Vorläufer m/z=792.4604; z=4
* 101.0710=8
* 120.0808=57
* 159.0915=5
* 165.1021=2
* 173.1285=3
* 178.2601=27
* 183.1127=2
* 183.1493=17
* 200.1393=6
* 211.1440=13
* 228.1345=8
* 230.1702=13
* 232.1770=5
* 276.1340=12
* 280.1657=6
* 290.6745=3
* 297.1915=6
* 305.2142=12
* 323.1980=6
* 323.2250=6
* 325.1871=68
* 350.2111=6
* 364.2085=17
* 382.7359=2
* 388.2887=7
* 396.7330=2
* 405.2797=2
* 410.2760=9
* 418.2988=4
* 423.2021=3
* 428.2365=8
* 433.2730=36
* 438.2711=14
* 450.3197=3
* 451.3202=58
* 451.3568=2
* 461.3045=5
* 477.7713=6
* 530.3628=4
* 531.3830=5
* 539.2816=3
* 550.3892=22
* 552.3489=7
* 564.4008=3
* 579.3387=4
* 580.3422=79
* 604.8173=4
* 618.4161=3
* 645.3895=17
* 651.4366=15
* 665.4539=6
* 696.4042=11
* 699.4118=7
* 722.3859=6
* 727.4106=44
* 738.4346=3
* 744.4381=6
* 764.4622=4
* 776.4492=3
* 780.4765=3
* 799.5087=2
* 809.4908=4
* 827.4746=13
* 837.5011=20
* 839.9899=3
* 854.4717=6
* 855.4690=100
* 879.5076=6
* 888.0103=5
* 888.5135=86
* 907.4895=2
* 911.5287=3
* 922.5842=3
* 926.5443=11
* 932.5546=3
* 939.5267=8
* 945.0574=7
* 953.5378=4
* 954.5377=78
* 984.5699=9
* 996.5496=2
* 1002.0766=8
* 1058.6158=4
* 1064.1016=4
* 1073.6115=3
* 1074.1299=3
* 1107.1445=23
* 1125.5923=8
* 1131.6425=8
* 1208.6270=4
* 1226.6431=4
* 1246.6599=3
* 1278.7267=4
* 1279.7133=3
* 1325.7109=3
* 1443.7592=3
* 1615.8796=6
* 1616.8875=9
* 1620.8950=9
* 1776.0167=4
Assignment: (tmtpro)-QFFQVPLNIPK(tmtpro)DFFGETVK(tmtpro) (99%)
Formula: C133[13C]21H235N27[15N]6O37
Calculated mass: 3165.8048 Da
Explained intensity: 75%
Source protein: Glutathione S-transferase kappa 1 (Gstk1, Q9DCM2)
Position in protein: 75-93
Species: Mus musculus
Measured neutral mass: 3165.812 Da
Residues whose order the peaks leave open: none
Ion assignments: 855.4690 (b4+); 888.5135 (y10++); 580.3422 (b2+); 954.5377 (b5+); 325.1871 (QVP internal); 451.3202 (y1+); 120.0808 (imm. F); 727.4106 (b3+); 433.2730 (b1+); 1107.1445 (y14++); 550.3892 (y2+); 837.5011 (y5+); 645.3895 (PK(tmtpro)D internal); 183.1493 (PL-CO internal); 651.4366 (y3+); 438.2711 (QVPL internal); 211.1440 (PL internal); 827.4746 (a4+); 276.1340 (FQ internal); 305.2142 (tag ion); 926.5443 (a5+); 984.5699 (y6+); 101.0710 (imm. Q); 939.5267 (PK(tmtpro)DFF internal); 1002.0766 (y12++); 228.1345 (QV internal); 1131.6425 (y7+); 699.4118 (a3+); 552.3489 (a2+); 945.0574 (y11++); 879.5076 (y10-H2O++); 200.1393 (QV-CO internal); 1776.0167 (y10+); 530.3628 (PK(tmtpro) internal); 1058.6158 (y13++); 1278.7267 (b8+); 839.9899 (y9++); 1246.6599 (y8+); 738.4346 (y14+++); 780.4765 (y4+); 423.2021 (FFQ internal); 996.5496 (PK(tmtpro)DFFG internal); 405.2797 (a1+)

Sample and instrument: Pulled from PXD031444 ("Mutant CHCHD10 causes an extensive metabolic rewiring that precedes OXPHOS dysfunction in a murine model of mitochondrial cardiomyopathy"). Origin (species): Mus musculus. Recorded for this sample: material: heart. Proteolytic enzyme: trypsin. Instrument and fragmentation method: Orbitrap Fusion Lumos, HCD.